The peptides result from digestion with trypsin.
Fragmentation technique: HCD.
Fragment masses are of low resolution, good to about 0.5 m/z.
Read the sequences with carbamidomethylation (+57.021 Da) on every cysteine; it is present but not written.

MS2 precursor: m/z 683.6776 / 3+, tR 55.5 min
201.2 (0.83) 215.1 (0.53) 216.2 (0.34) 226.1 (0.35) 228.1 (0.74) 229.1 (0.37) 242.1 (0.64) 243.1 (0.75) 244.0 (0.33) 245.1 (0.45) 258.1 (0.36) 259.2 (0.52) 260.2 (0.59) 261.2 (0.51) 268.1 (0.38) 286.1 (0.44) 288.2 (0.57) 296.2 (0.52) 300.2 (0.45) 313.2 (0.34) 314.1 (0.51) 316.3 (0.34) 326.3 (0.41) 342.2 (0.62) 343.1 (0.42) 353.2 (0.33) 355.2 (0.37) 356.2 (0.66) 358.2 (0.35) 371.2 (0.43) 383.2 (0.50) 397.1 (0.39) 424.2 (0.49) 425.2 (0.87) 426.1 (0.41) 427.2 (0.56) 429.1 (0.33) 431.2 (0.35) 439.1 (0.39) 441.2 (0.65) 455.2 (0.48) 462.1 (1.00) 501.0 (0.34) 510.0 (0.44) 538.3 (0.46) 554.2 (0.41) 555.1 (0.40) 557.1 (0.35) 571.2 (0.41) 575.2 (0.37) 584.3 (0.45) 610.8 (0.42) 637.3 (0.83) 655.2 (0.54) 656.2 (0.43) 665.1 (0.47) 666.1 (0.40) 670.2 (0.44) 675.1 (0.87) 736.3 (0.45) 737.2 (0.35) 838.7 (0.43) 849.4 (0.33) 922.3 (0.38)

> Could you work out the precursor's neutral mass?
2048.011 Da = 3 × (m/z − 1.00728).

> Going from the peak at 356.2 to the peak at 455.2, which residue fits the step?
The match is valine (V): gap 99.0, residue mass 99.1.

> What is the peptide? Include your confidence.
  INQVVTWSQAAM(ox)EIWEK, probability 99%

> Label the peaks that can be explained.
* 228.1 = b2
* 356.2 = b3
* 455.2 = b4
* 462.1 = y3
* 575.2 = y4
* 922.3 = y7

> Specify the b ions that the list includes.
b2, b3 and b4.